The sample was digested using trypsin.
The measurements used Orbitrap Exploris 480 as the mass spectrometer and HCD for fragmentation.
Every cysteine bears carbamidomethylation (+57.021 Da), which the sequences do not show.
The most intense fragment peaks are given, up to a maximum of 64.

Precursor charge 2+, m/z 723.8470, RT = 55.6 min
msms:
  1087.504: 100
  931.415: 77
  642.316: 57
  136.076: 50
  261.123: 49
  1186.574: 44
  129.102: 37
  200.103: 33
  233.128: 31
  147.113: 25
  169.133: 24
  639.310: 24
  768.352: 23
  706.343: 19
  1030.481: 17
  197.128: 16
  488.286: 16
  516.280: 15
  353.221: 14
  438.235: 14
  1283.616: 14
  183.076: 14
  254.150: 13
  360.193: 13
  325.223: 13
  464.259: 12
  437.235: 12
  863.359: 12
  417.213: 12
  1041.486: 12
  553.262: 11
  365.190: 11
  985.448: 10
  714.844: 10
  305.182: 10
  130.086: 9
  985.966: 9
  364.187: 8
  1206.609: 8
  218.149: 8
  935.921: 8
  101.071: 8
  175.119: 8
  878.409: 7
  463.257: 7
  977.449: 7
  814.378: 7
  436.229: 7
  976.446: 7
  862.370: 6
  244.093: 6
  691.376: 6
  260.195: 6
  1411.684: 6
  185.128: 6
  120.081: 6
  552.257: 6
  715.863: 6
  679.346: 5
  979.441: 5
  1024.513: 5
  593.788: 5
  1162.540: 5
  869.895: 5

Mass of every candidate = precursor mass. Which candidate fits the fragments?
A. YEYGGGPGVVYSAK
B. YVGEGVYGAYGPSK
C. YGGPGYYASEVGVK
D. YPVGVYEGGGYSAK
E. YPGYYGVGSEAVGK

Option D. The b and y ion matches total 6 for A, 5 for B, 3 for C, 17 for D and 6 for E.

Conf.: 99%
Assignments: 147.113 -> y1 | 218.149 -> y2 | 305.182 -> y3 | 639.310 -> y7 | 768.352 -> y8 | 931.415 -> y9 | 1030.481 -> y10 | 1087.504 -> y11 | 1186.574 -> y12 | 593.788 -> y12(2+) | 1283.616 -> y13 | 642.316 -> y13(2+) | 261.123 -> b2 | 360.193 -> b3 | 417.213 -> b4 | 516.280 -> b5 | 679.346 -> b6 | 129.102 -> y1-H2O | 130.086 -> y1-NH3 | 233.128 -> a2 | 488.286 -> a5 | 714.844 -> parent-H2O(2+) | 169.133 -> int(PV-CO) | 197.128 -> int(PV) | 244.093 -> int(EGG) | 254.150 -> int(PVG) | 136.076 -> Y immonium